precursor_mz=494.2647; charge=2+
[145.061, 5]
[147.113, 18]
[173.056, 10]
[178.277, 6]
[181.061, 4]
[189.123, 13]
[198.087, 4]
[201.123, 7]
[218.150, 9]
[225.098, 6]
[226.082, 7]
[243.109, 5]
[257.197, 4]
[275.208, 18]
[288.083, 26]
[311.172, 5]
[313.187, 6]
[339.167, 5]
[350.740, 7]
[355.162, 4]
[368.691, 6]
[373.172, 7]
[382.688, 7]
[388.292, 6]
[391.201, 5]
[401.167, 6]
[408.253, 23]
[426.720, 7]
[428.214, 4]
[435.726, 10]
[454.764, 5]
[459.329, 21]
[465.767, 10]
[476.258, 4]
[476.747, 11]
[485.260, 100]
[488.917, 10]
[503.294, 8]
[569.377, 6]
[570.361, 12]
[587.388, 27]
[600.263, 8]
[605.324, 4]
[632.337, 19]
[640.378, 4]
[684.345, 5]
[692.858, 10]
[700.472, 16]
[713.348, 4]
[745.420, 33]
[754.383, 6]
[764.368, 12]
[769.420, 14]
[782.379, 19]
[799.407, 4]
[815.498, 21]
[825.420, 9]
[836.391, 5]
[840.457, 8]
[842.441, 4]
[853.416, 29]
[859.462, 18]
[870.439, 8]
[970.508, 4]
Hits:
#1 QNLERGTAV - 0.99
PTMs: none | Error: +0.3 ppm | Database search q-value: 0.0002 | Measured neutral mass: 986.515 Da
Identified fragments:
485.260,prec-H2O(2+)
745.420,y7
853.416,b8-NH3
632.337,y6
782.379,b7-NH3
859.462,y8
189.123,y2
435.726,b8(2+)
870.439,b8
503.294,y5
226.082,b2-NH3
426.720,b8-H2O(2+)
225.098,b2-H2O
391.201,b7-H2O(2+)
243.109,b2
339.167,b3-NH3
842.441,y8-NH3
799.407,b7
Likely co-fragmented peptide: GDDLQAIKK (2+, m/z 494.28): y1 147.113, b2 173.056, y2 275.208, b3 288.083, y3 388.292, b4 401.167, y4 459.329, y5 587.388, b6 600.263, y6 700.472, b7 713.348, y7 815.498

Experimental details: The study covers Homo sapiens and Mus musculus. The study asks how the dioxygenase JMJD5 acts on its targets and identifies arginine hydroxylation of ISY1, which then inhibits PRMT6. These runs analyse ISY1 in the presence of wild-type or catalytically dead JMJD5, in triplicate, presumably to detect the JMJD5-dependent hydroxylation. The sample: genotype: JMJD5 catalytically dead mutant. The digestion used trypsin. These are HCD spectra acquired on Orbitrap Fusion Lumos.